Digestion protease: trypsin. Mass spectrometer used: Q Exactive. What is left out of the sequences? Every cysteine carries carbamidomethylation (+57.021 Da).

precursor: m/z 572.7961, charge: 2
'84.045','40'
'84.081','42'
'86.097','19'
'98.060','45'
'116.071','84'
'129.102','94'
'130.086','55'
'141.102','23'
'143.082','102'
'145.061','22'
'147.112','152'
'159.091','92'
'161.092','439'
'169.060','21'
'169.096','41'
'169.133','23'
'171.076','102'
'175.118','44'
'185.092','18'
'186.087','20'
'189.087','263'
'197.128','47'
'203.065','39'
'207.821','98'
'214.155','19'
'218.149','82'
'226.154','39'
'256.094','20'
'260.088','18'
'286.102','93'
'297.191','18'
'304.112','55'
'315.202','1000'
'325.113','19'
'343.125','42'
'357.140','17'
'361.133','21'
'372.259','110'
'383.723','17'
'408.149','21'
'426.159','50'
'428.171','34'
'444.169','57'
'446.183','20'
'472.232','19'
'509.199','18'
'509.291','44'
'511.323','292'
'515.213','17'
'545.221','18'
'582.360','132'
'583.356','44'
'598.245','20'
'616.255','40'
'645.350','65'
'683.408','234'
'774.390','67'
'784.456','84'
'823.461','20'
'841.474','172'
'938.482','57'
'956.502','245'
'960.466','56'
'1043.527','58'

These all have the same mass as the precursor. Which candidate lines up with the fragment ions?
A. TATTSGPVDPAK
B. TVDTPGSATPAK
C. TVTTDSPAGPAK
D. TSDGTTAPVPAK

D, i.e. TSDGTTAPVPAK. Matches among the b and y ions: 4 for A, 4 for B, 4 for C and 13 for D.

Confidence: secure, 99%
Assignments: Imm-K-NH3 84.081, y1-H2O 129.102, y1-NH3 130.086, int(AP-CO) 141.102, y1 147.112, a2 161.092, int(AP) 169.096, int(PV-CO) 169.133, b2-H2O 171.076, b2 189.087, int(PV) 197.128, int(SD) 203.065, y2 218.149, int(SDG) 260.088, b3-H2O 286.102, y3-H2O 297.191, b3 304.112, y3 315.202, b4-H2O 343.125, b4 361.133, y8-H2O 2+ 383.723, b5-H2O 444.169, y5 511.323, b6-H2O 545.221, y6 582.360, b7-H2O 616.255, y7 683.408, y8 784.456, y9-H2O 823.461, y9 841.474, y10 956.502, y11 1043.527